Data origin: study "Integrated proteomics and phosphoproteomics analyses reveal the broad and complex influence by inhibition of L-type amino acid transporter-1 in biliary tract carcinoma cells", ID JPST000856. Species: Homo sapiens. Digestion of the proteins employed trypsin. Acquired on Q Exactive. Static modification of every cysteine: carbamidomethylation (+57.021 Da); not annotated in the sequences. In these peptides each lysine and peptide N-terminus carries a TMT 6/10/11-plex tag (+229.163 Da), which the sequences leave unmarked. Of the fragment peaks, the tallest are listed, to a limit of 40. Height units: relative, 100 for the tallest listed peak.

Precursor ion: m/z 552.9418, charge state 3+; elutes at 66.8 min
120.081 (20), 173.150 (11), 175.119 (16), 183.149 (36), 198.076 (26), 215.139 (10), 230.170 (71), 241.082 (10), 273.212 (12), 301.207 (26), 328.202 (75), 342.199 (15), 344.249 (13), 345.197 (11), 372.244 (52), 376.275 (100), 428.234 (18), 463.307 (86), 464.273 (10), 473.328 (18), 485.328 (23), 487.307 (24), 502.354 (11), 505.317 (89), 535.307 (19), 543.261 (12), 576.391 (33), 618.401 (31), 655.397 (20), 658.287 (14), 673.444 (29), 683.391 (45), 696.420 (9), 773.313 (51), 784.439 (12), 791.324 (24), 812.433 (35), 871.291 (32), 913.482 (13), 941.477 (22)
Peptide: DT(+79.97)DDDLPISK (firm)
PTMs: phosphorylation on T2
Theoretical neutral mass: 1655.8061 Da
Mass error: -1.5 ppm
Share of listed intensity explained: 39%
Bond coverage: 6 of 9
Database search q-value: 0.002
Protein's organism: Homo sapiens
Stretches of unproven order: T2-D5
Ions assigned: whole tag 230.170, b1 345.197, y1 376.275, b2-98 428.234, y2 463.307, b3-98 543.261, y3 576.391, b4-98 658.287, y4 673.444, b5-98 773.313, b5 871.291